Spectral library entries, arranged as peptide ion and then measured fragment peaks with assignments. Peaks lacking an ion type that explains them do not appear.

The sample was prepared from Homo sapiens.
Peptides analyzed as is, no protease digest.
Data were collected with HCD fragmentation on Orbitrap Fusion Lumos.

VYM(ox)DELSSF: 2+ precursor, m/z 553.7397
120.081 52 = immonium F; 136.076 18 = immonium Y; 147.076 5 = int. SS-CO;
166.086 100 = y1; 175.071 11 = int. SS; 235.108 9 = y2-H2O;
235.144 18 = a2; 243.134 8 = int. EL; 253.118 59 = y2;
263.070 16 = int. M(ox)D; 263.139 8 = b2; 311.106 12 = int. YM(ox);
340.150 6 = y3; 392.112 24 = int. M(ox)DE; 410.175 6 = b3;
426.133 22 = int. YM(ox)D; 505.197 15 = int. M(ox)DEL; 525.202 9 = b4;
626.250 6 = a5; 654.244 27 = b5; 703.330 5 = b6-CH4SO;
767.328 10 = b6
Conf.: 0.99

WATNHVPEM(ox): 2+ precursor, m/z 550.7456
159.092 62 = immonium W; 166.053 38 = y1; 230.128 24 = a2;
258.124 18 = b2; 328.151 10 = y3-CH4SO; 353.157 11 = int. TNH;
374.138 19 = y3-H2O; 392.148 100 = y3; 452.225 28 = int. TNHV;
593.246 26 = b5-NH3; 610.275 10 = b5; 681.347 13 = a6;
692.314 21 = b6-NH3; 709.340 33 = b6; 843.367 19 = y7;
914.404 24 = y8; 935.437 12 = b8
Conf.: 0.99

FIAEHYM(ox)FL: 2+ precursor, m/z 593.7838
110.071 7 = immonium H; 120.081 76 = immonium F; 132.102 15 = y1;
136.076 13 = immonium Y; 233.165 100 = a2; 261.159 13 = b2;
279.170 18 = y2; 338.146 14 = int. AEH; 501.208 14 = int. AEHY;
598.300 5 = b5; 726.329 6 = y5; 761.364 12 = b6;
844.396 10 = b7-CH4SO; 862.409 23 = y7-CH4SO; 880.403 6 = a7;
908.398 32 = b7; 926.408 55 = y7; 1039.492 8 = y8;
1055.465 8 = b8
Conf.: 0.99